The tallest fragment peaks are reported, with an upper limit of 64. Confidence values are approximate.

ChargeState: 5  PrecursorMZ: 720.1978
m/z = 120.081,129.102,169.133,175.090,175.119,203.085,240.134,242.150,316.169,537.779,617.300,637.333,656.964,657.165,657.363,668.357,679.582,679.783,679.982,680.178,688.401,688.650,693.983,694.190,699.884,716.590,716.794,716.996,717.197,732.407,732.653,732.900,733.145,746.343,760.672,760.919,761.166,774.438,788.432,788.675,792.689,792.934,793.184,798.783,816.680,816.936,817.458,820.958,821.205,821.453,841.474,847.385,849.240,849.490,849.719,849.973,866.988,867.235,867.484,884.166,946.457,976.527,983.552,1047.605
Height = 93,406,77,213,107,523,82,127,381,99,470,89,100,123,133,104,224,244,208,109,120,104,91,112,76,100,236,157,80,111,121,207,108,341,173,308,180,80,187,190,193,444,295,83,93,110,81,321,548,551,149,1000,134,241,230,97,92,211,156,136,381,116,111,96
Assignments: 175.119 -> y_1+; 617.300 -> y_5+; 746.343 -> y_6+; 847.385 -> y_7+; 946.457 -> y_8+; 537.779 -> y_9++; 637.333 -> y_11++; 656.964 -> y_28^5; 679.582 -> y_29^5; 203.085 -> b_2+; 316.169 -> b_3+; 798.783 -> b_21+++; 841.474 -> b_22+++; 884.166 -> b_23+++; 976.527 -> y_17-H2O++; 175.090 -> a_2+; 716.590 -> p-NH3^5; 657.165 -> y_28^5 iso1; 657.363 -> y_28^5 iso2; 679.783 -> y_29^5 iso1; 679.982 -> y_29^5 iso2; 680.178 -> y_29^5 iso3; 716.794 -> p-NH3^5 iso1; 716.996 -> p-NH3^5 iso2; 717.197 -> p-NH3^5 iso3
Possible peptides:
  MAILQIMKELNKRGRVLVNDAQKVTEGQQER at M+1, probability 90%
PTMs: none | Calculated monoisotopic mass: 3594.9450 Da | Matched intensity: 45% | Bonds covered: 10 of 30 | Protein match: Transcription intermediary factor 1-beta (TRIM28, Q13263) | Residues: 297-327 | Stretches of unproven order: M1-A2, L4-D20, G27-E30

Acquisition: Sample species: Homo sapiens. The sample was digested using trypsin. How were the ions fragmented? By HCD.